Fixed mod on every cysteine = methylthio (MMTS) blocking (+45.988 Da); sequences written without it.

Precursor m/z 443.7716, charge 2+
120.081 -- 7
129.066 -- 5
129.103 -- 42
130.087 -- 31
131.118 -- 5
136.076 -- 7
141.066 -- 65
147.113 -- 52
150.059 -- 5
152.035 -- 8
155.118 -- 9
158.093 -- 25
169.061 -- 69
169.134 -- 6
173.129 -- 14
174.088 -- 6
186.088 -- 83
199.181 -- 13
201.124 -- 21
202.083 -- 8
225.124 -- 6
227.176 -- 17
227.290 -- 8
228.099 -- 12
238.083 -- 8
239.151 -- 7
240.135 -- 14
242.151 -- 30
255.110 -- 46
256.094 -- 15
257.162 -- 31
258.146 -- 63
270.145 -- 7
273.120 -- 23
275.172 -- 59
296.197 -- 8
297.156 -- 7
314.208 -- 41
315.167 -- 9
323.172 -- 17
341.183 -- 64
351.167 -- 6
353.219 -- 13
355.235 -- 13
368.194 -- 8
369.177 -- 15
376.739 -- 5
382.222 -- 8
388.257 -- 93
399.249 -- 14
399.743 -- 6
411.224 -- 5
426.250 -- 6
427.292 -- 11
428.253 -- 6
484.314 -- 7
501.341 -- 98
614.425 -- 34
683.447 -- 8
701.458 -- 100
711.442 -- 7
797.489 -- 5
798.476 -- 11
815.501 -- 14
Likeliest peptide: ANSLILQK [high, 99%]
Elemental formula: C39H71N11O12; Matched intensity: 79%; Cleavages seen: 7 of 7; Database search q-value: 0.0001; Residues the ladder does not order: none
Ion assignments: {"129.10": "y1-H2O", "130.09": "y1-NH3", "147.11": "y1", "158.09": "a2", "169.06": "b2-NH3", "173.13": "internal SL-CO", "174.09": "internal NS-CO", "186.09": "b2", "199.18": "internal LI-CO", "201.12": "internal SL", "202.08": "internal NS", "227.18": "internal LI", "242.15": "internal LQ", "255.11": "b3-H2O", "256.09": "b3-NH3", "257.16": "y2-H2O", "258.15": "y2-NH3", "273.12": "b3", "275.17": "y2", "296.20": "internal SLI-H2O", "297.16": "internal NSL-H2O", "314.21": "internal SLI", "315.17": "internal NSL", "355.24": "internal ILQ", "368.19": "b4-H2O", "369.18": "b4-NH3", "388.26": "y3", "399.25": "y7-H2O++", "399.74": "y7-NH3++", "427.29": "internal SLIL", "428.25": "internal NSLI", "484.31": "y4-NH3", "501.34": "y4", "614.43": "y5", "683.45": "y6-H2O", "701.46": "y6", "797.49": "y7-H2O", "798.48": "y7-NH3", "815.50": "y7"}

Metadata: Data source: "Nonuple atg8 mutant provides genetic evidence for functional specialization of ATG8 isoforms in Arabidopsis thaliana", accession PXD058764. The sample is from Arabidopsis thaliana. Conditions of this sample: strain: Col-0; material: seedlings, 7-day-old; extract: streptavidin pull-down of biotinylated proteins, on-bead trypsin digest. The enzyme used for digestion was trypsin. How were the spectra acquired? On Orbitrap Exploris 480, using HCD.